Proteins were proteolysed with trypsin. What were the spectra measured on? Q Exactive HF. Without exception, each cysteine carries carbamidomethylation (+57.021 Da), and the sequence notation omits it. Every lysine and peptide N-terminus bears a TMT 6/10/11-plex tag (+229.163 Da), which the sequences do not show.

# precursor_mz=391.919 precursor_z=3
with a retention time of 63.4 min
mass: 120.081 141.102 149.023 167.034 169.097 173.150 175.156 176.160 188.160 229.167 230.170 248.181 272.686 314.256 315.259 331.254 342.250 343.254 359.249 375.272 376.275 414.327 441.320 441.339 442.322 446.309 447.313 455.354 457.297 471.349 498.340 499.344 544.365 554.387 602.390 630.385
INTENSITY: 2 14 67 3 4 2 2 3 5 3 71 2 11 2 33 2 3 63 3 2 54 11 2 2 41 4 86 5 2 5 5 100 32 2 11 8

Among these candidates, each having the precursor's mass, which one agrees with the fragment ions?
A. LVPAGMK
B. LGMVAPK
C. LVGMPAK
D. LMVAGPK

C, that is, LVGMPAK.

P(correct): 0.99
Identified fragments: 376.275 [y1], 447.313 [y2], 544.365 [y3], 272.686 [y3²⁺], 343.254 [b1], 442.322 [b2], 499.344 [b3], 630.385 [b4], 359.249 [y1-NH3], 315.259 [a1], 414.327 [a2], 471.349 [a3], 602.390 [a4], 141.102 [int. PA-CO], 169.097 [int. PA], 230.170 [tag ion]